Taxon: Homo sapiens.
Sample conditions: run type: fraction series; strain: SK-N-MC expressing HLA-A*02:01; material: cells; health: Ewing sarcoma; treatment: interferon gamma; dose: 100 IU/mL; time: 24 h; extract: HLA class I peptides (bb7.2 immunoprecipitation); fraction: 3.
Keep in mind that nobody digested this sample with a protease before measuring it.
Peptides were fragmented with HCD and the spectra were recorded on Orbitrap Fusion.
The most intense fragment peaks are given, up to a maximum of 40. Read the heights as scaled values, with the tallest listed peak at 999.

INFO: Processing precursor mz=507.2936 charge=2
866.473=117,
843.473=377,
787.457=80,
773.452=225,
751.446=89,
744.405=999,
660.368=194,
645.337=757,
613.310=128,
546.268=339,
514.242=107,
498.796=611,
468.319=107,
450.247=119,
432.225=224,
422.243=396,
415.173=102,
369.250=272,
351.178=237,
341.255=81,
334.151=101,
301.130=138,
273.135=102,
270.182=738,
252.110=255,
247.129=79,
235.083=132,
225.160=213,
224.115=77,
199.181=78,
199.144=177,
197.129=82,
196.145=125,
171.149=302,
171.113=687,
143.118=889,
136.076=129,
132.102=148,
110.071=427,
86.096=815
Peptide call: GLVVVNHYL (99%)
PTMs: none; Chemical formula: C48H76N12O12; Mass error: +2.1 ppm; Matched intensity: 80%; Backbone bonds with an ion: 6 of 8; Protein: Protein TEX261 (TEX261, Q6UWH6); Protein positions: 102-110; Species: Homo sapiens; Stretches of unproven order: G1-L2, H7-Y8
Peak assignments:
  86.096 immonium L/I
  110.071 immonium H
  132.102 y1+
  136.076 immonium Y
  143.118 a2+
  171.113 b2+
  171.149 int. VV-CO
  199.144 int. VV
  224.115 int. NH-CO
  252.110 int. NH
  270.182 b3+
  273.135 int. HY-CO
  301.130 int. HY
  341.255 a4+
  351.178 int. VNH
  369.250 b4+
  415.173 int. NHY
  422.243 y7++
  432.225 y3+
  450.247 int. VVNH
  468.319 b5+
  514.242 int. VNHY
  546.268 y4+
  645.337 y5+
  744.405 y6+
  843.473 y7+